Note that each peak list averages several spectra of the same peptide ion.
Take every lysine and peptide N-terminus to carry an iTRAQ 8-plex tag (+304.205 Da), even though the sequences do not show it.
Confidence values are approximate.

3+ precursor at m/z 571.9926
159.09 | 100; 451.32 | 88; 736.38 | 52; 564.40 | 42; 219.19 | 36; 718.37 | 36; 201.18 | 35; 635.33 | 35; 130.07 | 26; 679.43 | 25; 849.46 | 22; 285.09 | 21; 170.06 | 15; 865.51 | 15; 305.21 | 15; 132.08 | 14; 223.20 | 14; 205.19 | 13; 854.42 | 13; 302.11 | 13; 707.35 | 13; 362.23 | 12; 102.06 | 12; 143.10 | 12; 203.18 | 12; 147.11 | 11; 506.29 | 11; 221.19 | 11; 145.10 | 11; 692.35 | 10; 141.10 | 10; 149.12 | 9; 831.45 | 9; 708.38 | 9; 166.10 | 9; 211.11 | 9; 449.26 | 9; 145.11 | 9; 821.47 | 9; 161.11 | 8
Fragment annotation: 159.09 = imm. W; 451.32 = y1; 736.38 = b5; 564.40 = y2; 718.37 = b5-18; 635.33 = b4; 679.43 = y3; 849.46 = b6; 865.51 = y4; 305.21 = cleaved tag; 302.11 = WD internal; 362.23 = b1; 102.06 = imm. E; 506.29 = b3; 831.45 = b6-18; 708.38 = a5; 449.26 = b2; 821.47 = a6
First choice: GSGETIWDIK
Confidence in the match: secure, 99%
Other contenders: nothing close
Elemental formula: C63[13C]14H124N18[15N]2O23 | Bond coverage: 9 of 9 | Protein match: ABC transporter ATP-binding protein ModF (modF, P31060) | Organism: Escherichia coli | Residues whose order the peaks leave open: none

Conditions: The sample material stems from Escherichia coli. The spectra were recorded with HCD fragmentation.